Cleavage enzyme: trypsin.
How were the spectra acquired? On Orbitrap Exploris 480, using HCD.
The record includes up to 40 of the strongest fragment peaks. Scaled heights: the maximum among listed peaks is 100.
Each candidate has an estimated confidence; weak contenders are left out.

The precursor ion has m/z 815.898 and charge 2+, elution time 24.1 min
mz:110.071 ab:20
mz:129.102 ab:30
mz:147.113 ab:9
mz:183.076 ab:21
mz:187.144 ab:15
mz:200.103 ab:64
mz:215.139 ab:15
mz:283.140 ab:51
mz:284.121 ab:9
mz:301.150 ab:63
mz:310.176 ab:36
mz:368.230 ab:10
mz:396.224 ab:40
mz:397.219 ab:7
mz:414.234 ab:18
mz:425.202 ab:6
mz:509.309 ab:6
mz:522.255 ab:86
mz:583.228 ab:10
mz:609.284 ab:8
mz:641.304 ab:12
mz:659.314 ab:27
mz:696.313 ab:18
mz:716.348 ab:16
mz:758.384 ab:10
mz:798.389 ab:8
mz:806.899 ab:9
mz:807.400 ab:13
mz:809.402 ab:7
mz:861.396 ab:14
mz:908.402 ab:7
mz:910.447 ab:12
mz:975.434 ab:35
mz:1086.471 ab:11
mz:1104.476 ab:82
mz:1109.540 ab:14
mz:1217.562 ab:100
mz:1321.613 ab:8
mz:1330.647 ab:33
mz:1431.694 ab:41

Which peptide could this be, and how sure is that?
AQTIIENCVHPDYK
How sure: 0.99

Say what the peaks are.
y1 (147.113); y2 (310.176); y3 (425.202); y4 (522.255); y5 (659.314); y6 (758.384); y7 (861.396); y8 (975.434); y9 (1104.476); y10 (1217.562); y10++ (609.284); y11 (1330.647); y12 (1431.694); y12++ (716.348); b2 (200.103); b3 (301.150); b4 (414.234); b10 (1109.540); b12 (1321.613); y1-H2O (129.102); y5-H2O (641.304); y9-H2O (1086.471); b2-NH3 (183.076); b3-H2O (283.140); b3-NH3 (284.121); b4-H2O (396.224); b5-H2O (509.309); p-H2O++ (806.899); TI-CO internal (187.144); TI internal (215.139); imm(H) (110.071); p-H2O++ M+1 (807.400)

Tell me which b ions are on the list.
b2, b3, b4, b10 and b12.

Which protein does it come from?
Succinate CoA transferase (Amuc_0206, B2UMA1), residues 440 to 453.

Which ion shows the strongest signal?
The ion y10 gives the peak at m/z 1217.562; it corresponds to the last 10 residues (IENCVHPDYK), charge 1+.

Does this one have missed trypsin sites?
None were missed.